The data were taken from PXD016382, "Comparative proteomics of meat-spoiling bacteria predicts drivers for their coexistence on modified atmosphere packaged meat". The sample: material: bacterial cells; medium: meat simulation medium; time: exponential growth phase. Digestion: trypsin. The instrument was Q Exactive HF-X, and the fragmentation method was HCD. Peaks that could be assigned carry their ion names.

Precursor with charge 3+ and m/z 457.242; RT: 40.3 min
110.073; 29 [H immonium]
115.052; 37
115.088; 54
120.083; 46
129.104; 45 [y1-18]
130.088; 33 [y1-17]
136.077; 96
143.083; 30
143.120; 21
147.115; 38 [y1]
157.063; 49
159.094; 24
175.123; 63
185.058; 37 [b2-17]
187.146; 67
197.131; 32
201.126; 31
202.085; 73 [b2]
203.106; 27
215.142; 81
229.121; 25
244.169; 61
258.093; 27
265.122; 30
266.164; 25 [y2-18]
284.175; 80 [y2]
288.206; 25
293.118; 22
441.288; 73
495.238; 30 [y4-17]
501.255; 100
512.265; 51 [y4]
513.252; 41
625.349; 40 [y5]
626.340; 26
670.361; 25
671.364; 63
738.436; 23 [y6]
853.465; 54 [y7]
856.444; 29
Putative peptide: SNTTIDLLNNHK [90%]
Modifications: none
Calculated monoisotopic mass: 1368.6997 Da
Explained intensity: 32%
Cleavages seen: 7 of 11
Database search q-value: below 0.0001